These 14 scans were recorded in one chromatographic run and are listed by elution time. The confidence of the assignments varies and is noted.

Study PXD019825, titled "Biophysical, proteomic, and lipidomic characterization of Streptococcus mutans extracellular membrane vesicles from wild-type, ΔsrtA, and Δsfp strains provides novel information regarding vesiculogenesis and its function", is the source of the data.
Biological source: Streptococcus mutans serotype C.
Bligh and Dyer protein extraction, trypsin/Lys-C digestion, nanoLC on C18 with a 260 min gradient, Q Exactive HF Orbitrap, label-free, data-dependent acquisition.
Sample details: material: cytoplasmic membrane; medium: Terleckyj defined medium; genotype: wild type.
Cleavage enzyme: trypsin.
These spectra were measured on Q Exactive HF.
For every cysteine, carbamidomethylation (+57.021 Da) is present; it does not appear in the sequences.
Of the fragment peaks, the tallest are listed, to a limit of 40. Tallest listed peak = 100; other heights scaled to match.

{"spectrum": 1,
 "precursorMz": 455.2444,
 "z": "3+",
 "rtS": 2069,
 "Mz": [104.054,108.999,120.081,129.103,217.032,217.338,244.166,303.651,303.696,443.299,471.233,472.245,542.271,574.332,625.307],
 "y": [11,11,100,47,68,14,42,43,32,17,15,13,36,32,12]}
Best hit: HGLYATFMAKPK (confidence 90%)
Peak annotations:
y(2) +PK 244.166
y(4) +AK 443.299
y(5) +M 574.332
b(4) 471.233
b(5) +A 542.271
y(1)-H2O 129.103
b(6)-H2O 625.307
immonium M 104.054
immonium F 120.081

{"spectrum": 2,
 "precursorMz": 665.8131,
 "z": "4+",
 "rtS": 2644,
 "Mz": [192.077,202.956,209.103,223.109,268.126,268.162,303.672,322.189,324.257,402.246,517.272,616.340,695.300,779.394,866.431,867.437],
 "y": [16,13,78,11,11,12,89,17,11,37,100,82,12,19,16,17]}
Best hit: AHLEEDAGKNTHGVDGYSYVDLNR (confidence 90%)
Peak annotations:
y(3) +LNR 402.246
y(4) +D 517.272
y(5) +V 616.340
y(7) +SY 866.431
b(2) +AH 209.103
b(3) +L 322.189
b(6) +EED 695.300
y(7) 13C 867.437

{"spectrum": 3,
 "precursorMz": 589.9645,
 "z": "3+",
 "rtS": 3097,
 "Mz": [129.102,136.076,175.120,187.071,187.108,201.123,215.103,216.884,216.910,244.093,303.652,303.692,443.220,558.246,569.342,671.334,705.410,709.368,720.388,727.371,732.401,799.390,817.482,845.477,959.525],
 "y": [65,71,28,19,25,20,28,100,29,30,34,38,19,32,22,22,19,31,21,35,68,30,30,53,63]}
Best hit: EVNRLDLEQLDMHR (confidence 90%)
Peak annotations:
y(1) +R 175.120
y(3) +MH 443.220
y(4) +D 558.246
y(5) +L 671.334
y(6) +Q 799.390
b(6) 727.371
b(6)-H2O 709.368
a(2) 201.123

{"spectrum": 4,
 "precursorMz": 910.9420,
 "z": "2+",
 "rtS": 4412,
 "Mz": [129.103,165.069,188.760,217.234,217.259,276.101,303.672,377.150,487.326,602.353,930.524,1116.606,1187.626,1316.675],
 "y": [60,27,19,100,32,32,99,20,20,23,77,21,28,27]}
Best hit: M(+15.99)QTQEAWSQIDVQLK (confidence 99%)
Peak annotations:
y(4) 487.326
y(5) +D 602.353
y(8) +SQI 930.524
y(9) +W 1116.606
y(10) +A 1187.626
y(11) +E 1316.675
b(2) +M(+15.99)Q 276.101
b(3) +T 377.150
y(1)-H2O 129.103

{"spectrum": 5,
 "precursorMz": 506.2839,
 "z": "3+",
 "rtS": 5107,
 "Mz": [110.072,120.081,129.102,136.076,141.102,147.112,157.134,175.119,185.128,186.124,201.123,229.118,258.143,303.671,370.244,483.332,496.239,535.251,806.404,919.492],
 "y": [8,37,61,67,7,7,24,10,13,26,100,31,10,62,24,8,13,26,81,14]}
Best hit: DLLAGKLPNVFSDK (confidence 90%)
Peak annotations:
y(1) +K 147.112
y(4) +FSD 496.239
y(7) +PNV 806.404
y(8) +L 919.492
b(2) +DL 229.118
y(1)-H2O 129.102
a(2) 201.123
int. LA-CO 157.134
int. LA 185.128
int. GK 186.124
int. LAGK 370.244
immonium F 120.081

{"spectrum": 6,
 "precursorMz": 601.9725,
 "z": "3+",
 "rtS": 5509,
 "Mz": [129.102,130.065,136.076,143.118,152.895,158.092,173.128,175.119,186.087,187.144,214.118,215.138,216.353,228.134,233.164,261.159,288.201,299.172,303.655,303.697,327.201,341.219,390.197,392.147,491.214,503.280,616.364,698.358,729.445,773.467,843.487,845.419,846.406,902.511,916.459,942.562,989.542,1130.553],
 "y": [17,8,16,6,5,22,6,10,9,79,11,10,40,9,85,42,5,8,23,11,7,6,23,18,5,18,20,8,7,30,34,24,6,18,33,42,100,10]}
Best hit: NALVFEDVAFSVEHAR (confidence 90%)
Peak annotations:
y(1) +R 175.119
y(6) 698.358
y(7) +F 845.419
y(8) +A 916.459
y(10) +DV 1130.553
b(2) +NA 186.087
b(3) +L 299.172
a(2) 158.092
Probable second peptide in the scan: FIVNILLNEK, charge 2, m/z 601.86; its peaks: b(2) 261.159, y(3) 390.197, y(4) 503.280, y(5) 616.364, y(6) 729.445, y(7) 843.487, y(8) 942.562

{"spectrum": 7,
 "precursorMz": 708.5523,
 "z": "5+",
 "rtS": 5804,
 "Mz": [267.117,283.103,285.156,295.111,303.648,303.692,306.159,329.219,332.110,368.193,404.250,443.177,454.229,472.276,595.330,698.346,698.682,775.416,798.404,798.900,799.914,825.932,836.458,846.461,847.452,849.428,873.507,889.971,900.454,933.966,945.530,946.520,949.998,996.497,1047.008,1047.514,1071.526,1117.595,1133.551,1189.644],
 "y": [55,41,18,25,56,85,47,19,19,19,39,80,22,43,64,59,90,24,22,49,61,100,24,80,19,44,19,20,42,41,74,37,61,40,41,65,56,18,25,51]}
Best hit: LSGVVNGIDTDLFDPETDPHLAVHFSKDDLSGK (confidence 90%)
Peak annotations:
y(4) 404.250
y(8) 849.428
y(9) +F 996.497
y(10) +H 1133.551
y(15)++ 825.932
y(17)++ +TD 933.966
y(19)++ +PE 1047.008
y(19)+++ 698.346
b(11) 1071.526
int. NGI 285.156
int. DTD 332.110
int. DPET 443.177
y(19)+++ 13C 698.682
y(19)++ 13C 1047.514

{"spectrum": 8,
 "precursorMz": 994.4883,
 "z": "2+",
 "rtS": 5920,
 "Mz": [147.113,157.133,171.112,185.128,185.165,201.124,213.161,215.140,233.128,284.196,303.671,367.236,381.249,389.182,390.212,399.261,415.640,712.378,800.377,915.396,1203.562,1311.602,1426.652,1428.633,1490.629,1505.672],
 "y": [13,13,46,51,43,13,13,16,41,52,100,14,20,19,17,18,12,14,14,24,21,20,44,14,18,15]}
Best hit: LAITVDGDSFQEM(+15.99)FTGIK (confidence 90%)
Peak annotations:
y(1) +K 147.113
y(6) 712.378
y(10) 1203.562
y(13) +DGD 1490.629
b(2) +LA 185.128
b(4) +IT 399.261
y(13)-CH4SO 1426.652
b(4)-H2O 381.249
a(2) 157.133

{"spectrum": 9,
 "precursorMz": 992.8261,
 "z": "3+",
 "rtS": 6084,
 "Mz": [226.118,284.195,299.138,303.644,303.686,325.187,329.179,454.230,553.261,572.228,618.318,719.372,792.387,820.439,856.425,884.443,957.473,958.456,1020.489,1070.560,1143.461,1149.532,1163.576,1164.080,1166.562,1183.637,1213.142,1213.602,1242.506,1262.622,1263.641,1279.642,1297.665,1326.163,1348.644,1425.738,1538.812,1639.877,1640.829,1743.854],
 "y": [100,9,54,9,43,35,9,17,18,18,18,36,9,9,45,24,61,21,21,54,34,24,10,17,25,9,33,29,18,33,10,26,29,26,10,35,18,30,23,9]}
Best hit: YYPQVENSENITIQNLLTHTSGLADR (confidence 90%)
Peak annotations:
y(6) 618.318
y(7) +T 719.372
y(8) +H 856.425
y(9) +T 957.473
y(10) +L 1070.560
y(11) +L 1183.637
y(12) +N 1297.665
y(13) +Q 1425.738
y(14) +I 1538.812
y(15) +T 1639.877
y(15)++ 820.439
y(21)++ 1163.576
y(22)++ +V 1213.142
a(2) 299.138
int. PQ 226.118
int. PQV 325.187
int. NIT 329.179
int. PQVE 454.230
y(21)++ 13C 1164.080

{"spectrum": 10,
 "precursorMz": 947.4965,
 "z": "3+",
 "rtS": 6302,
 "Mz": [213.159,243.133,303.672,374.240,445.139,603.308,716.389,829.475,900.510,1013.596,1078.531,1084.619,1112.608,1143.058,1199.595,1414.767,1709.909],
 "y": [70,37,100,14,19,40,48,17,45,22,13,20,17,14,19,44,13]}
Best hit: VLEEM(+15.99)GLETIGTHGTTAALALLNDQVK (confidence 90%)
Peak annotations:
y(3) +QVK 374.240
y(5) +ND 603.308
y(6) +L 716.389
y(7) +L 829.475
y(8) +A 900.510
y(9) +L 1013.596
y(10) +A 1084.619
y(14) 1414.767
y(17) +GTH 1709.909
b(2) +VL 213.159
int. LE 243.133

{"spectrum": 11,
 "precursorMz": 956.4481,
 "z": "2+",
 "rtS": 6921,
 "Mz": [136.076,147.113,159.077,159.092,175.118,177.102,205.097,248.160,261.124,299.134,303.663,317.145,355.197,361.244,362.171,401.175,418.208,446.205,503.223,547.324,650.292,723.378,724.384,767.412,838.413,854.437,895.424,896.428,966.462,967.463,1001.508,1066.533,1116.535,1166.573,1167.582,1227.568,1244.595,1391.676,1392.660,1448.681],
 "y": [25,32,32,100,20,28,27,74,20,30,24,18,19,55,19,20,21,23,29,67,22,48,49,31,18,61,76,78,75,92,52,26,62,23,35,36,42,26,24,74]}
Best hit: TGTGFGFQDFSGYWLTK (confidence 99%)
Peak annotations:
y(1) +K 147.113
y(2) +T 248.160
y(3) +L 361.244
y(4) +W 547.324
y(6) +GY 767.412
y(7) +S 854.437
y(8) +F 1001.508
y(9) +D 1116.535
y(10) +Q 1244.595
y(12) +GF 1448.681
b(2) +TG 159.077
b(4) +TG 317.145
y(10)-NH3 1227.568
b(4)-H2O 299.134
b(5)-H2O 446.205
b(6)-H2O 503.223
b(7)-H2O 650.292
int. GF-CO 177.102
int. GF 205.097
immonium Y 136.076
immonium W 159.092

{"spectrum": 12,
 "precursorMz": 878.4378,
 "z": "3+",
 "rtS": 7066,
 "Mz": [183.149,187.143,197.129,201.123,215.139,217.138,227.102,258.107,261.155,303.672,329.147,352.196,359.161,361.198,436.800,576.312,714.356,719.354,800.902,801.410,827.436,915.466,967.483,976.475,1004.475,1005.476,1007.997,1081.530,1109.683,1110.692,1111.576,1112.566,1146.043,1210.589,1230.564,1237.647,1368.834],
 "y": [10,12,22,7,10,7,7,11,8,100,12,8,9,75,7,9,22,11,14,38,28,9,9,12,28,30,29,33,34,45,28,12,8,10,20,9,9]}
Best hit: LTEQFWLDTRIPLSNDLDDWR (confidence 90%)
Peak annotations:
y(2) +WR 361.198
y(10) 1230.564
y(13)++ +TRI 800.902
y(16)++ +WLD 1007.997
y(17)++ +F 1081.530
b(2) +LT 215.139
b(2)-H2O 197.129
a(2) 187.143

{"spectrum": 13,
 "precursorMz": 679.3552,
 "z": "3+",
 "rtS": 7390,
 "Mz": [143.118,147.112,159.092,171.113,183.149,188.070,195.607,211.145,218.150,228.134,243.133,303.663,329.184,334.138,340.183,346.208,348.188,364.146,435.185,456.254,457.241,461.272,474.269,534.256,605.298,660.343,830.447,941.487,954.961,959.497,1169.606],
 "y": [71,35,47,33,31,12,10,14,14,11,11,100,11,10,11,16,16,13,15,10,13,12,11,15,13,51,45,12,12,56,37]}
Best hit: AVTDFAVYPLEGLWQQAK (confidence 99%)
Peak annotations:
y(1) +K 147.112
y(2) +A 218.150
y(3) +Q 346.208
y(4) +Q 474.269
y(5) +W 660.343
y(7) +GL 830.447
y(8) +E 959.497
b(2) +AV 171.113
b(5) +TDF 534.256
b(6) +A 605.298
y(3)-NH3 329.184
y(4)-H2O 456.254
y(4)-NH3 457.241
y(8)-H2O 941.487
a(2) 143.118
int. PL-CO 183.149
int. PL 211.145
int. LE 243.133
int. DFA 334.138
int. TDFA 435.185
immonium W 159.092

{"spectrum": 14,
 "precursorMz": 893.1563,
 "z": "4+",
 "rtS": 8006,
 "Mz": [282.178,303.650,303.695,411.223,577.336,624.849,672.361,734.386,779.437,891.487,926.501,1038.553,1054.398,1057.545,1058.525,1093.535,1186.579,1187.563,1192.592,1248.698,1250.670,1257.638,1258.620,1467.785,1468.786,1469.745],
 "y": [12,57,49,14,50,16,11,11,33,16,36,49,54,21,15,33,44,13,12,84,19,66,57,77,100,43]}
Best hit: DNDDFDKGFPTMSNSDGESYVPIFSNLPSFVK (confidence 60%)
Peak annotations:
y(5) 577.336
y(8) +SNL 891.487
y(9) +F 1038.553
y(11) +PI 1248.698
y(11)++ 624.849
y(23)++ 1258.620
b(9) 1054.398